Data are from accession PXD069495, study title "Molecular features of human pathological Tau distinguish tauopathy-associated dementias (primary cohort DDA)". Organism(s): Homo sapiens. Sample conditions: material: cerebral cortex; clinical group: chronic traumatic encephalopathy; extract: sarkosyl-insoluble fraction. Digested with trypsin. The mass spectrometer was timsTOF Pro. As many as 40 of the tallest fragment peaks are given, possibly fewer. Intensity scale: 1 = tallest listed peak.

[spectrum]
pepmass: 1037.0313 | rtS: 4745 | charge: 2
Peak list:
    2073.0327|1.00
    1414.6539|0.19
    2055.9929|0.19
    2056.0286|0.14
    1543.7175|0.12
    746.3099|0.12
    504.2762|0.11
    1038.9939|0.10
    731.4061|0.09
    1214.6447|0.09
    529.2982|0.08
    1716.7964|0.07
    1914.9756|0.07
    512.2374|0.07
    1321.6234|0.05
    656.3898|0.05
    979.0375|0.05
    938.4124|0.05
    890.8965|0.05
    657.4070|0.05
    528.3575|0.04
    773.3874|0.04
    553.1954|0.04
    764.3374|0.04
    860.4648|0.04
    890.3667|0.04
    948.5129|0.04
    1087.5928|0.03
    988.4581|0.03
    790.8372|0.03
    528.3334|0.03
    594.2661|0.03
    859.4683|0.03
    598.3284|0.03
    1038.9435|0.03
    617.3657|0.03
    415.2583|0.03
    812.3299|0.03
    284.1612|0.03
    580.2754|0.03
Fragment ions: y5 504.28; y6 617.37; y7 731.41; y8 859.47; y11 1214.64; y17 1914.98; b7 746.31; precursor 2073.03
Sequences that fit:
- SAQGC[+71.0371]DLLQNLQNITQGAK (0.90)
Mods: propionamide on C5
Molecular formula: C85H145N27O31S
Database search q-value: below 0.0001
Organism: Homo sapiens